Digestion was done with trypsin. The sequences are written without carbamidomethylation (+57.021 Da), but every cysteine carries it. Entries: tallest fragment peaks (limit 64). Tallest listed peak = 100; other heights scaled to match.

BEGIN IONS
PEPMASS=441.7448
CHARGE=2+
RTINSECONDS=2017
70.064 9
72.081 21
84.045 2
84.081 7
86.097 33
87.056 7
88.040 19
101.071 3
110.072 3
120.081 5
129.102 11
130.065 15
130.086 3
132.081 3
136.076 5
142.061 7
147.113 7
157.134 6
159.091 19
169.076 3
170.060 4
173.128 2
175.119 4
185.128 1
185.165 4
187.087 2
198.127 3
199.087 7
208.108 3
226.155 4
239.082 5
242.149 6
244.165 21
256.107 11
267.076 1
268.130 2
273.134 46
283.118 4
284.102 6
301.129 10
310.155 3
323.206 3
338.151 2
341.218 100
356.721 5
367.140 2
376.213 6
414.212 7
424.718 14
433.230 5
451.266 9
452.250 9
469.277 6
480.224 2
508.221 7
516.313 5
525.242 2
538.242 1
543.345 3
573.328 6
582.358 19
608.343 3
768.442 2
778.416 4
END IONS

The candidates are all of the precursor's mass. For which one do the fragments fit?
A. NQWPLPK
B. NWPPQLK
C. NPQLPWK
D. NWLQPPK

D
Counting the matched b and y ions gives 3 for A, 4 for B, 2 for C and 8 for D.

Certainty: almost certain, 99%
Annotation: 70.064 is Imm-P, 84.045 is Imm-Q-NH3, 84.081 is Imm-K-NH3, 86.097 is Imm-L/I, 87.056 is a1, 101.071 is Imm-Q, 129.102 is y1-H2O, 130.086 is y1-NH3, 147.113 is y1, 159.091 is Imm-W, 226.155 is y2-H2O, 242.149 is internal LQ, 244.165 is y2, 273.134 is a2, 283.118 is b2-H2O, 284.102 is b2-NH3, 301.129 is b2, 323.206 is y3-H2O, 341.218 is y3, 376.213 is y6-NH3^2+, 414.212 is b3, 433.230 is p-NH3^2+, 451.266 is y4-H2O, 452.250 is y4-NH3, 469.277 is y4, 525.242 is b4-NH3, 582.358 is y5, 768.442 is y6